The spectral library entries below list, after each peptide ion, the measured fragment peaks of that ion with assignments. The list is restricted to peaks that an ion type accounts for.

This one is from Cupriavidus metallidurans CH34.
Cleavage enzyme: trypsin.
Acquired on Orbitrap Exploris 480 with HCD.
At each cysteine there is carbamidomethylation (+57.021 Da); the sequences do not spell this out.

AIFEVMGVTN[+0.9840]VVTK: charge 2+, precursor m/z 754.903
-----
	[157.133, 92] a2
	[185.129, 100] b2
	[248.161, 26] y2
	[332.196, 44] b3
	[347.228, 59] y3
	[446.299, 41] y4
	[461.238, 48] b4
	[542.299, 23] b5-H2O
	[561.327, 27] y5
	[662.363, 39] y6
	[818.460, 25] y8
	[949.499, 83] y9
	[1048.552, 33] y10
-----
Probability: 98%

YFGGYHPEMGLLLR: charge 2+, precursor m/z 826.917
-----
	[158.093, 2] y1-NH3
	[175.119, 12] y1
	[227.102, 2] int PE
	[235.119, 3] int HP
	[262.118, 3] int FGG
	[271.177, 2] y2-NH3
	[273.135, 3] int YH-CO
	[278.113, 2] int GGY
	[283.144, 12] a2
	[288.205, 1] y2
	[301.129, 4] int YH
	[311.137, 4] b2
	[358.148, 3] int GYH
	[368.158, 2] b3
	[397.187, 5] a4
	[401.288, 1] y3
	[415.171, 5] int GGYH
	[425.181, 5] b4
	[464.768, 4] y8(2+)
	[524.291, 8] y9-H2O(2+)
	[528.244, 2] int PEMGL
	[533.298, 9] y9(2+)
	[560.249, 8] a5
	[571.391, 4] y5
	[588.248, 1] b5
	[641.337, 3] int PEMGLL
	[643.342, 2] y11(2+)
	[671.850, 7] y12(2+)
	[697.308, 16] a6
	[702.432, 10] y6
	[707.296, 1] b6-H2O
	[725.303, 11] b6
	[745.385, 7] y13(2+)
	[817.906, 1] prec-H2O(2+)
	[818.411, 2] prec-NH3(2+)
	[831.476, 6] y7
	[910.515, 2] y8-H2O
	[911.504, 3] y8-NH3
	[928.527, 100] y8
	[951.402, 1] b8
	[1048.561, 1] y9-NH3
	[1065.587, 17] y9
	[1224.549, 1] a11
	[1228.644, 3] y10
	[1252.554, 2] b11
	[1285.681, 2] y11
	[1342.693, 13] y12
	[1365.641, 2] b12
	[1489.750, 1] y13
-----
Probability: 99%